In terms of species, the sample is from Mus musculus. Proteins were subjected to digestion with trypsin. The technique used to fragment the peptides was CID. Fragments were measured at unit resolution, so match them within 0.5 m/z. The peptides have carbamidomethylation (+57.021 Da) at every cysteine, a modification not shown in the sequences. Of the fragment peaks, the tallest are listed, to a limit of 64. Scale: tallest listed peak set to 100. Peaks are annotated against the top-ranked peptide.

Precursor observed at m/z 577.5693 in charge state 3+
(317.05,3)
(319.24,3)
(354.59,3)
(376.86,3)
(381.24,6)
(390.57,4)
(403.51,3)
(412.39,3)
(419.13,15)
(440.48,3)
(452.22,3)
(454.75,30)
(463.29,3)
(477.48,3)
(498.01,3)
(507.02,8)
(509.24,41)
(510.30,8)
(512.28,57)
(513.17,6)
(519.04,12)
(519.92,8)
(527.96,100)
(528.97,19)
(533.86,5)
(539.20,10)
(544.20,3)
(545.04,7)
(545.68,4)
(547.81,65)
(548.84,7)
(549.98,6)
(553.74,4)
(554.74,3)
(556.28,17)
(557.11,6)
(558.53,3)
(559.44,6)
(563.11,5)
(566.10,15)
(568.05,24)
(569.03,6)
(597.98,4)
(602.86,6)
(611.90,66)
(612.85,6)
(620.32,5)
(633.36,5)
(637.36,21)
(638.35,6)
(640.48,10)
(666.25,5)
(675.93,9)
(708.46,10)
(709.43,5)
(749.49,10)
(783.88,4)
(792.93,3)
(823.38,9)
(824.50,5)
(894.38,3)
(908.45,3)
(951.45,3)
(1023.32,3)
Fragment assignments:
ion	m/z
y3 +M[Oxidation]SK	381.24
y4 +A	452.22
y5 +G	509.24
y6 +Q	637.36
y7 +A	708.46
y8 +D	823.38
y8++	412.39
y9 +A	894.38
y10 +G	951.45
b5	633.36
b7++ +FG	419.13
b8 +A	908.45
b8++	454.75
b9 +D	1023.32
b9++	512.28
b10++ +A	547.81
b11++ +Q	611.90
b12++ +G	640.48
b13++ +A	675.93
b14++ +M[Oxidation]	749.49
b15++ +S	792.93
b9-H3PO4++	463.29
y5 isotope	510.30
y6 isotope	638.35
y7 isotope	709.43
y8 isotope	824.50
Interpretation: RHS[Phospho]GDFGADAQGAM[Oxidation]SK (0.99)
PTMs: phosphorylation on S3 and oxidation on M14
Chemical formula: C66H104N23O28PS
Share of listed intensity explained: 54%
Bond coverage: 11 of 15
Taxon: Mus musculus